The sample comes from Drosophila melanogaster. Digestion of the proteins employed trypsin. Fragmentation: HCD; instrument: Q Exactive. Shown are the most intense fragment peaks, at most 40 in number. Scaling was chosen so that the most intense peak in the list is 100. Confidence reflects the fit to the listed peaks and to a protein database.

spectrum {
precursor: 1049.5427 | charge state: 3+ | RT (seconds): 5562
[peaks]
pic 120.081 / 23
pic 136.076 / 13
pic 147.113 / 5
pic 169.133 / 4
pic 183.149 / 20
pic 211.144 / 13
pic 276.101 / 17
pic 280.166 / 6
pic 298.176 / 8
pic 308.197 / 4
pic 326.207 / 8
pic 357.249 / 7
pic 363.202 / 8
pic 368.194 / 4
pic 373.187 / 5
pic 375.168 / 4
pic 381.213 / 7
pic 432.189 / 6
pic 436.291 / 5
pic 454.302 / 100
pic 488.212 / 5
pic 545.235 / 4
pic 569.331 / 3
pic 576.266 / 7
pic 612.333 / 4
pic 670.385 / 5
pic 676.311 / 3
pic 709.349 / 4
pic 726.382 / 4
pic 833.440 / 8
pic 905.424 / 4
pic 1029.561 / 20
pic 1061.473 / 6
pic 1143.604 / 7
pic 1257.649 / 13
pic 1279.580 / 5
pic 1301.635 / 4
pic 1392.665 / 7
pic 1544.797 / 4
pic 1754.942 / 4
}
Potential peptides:
* GAM[+15.9949]VGPFQDAAFALPISTVNNPVYTDPPIK, 0.90
Mods: oxidation on M3
Calculated monoisotopic mass: 3145.5794 Da
Matched intensity: 87%
Observed mass: 3145.606 Da
What each peak is:
m/z 454.302: y4
m/z 120.081: imm(F)
m/z 1029.561: y9
m/z 183.149: int. LP-CO
m/z 276.101: b3
m/z 136.076: imm(Y)
m/z 211.144: int. LP
m/z 1257.649: y11
m/z 298.176: int. PIS
m/z 833.440: y7
m/z 1392.665: b14
m/z 576.266: int. PVYTD
m/z 357.249: y3
m/z 1143.604: y10
m/z 280.166: int. PIS-H2O
m/z 1061.473: b11
m/z 432.189: b5
m/z 488.212: int. PFQD
m/z 1279.580: b13
m/z 436.291: y4-H2O
m/z 373.187: int. PFQ
m/z 147.113: y1
m/z 1544.797: y14
m/z 1754.942: y16
m/z 308.197: int. PPI
m/z 368.194: b5-CH4SO
m/z 612.333: int. PISTVN
m/z 375.168: b4
m/z 676.311: b7
m/z 569.331: y5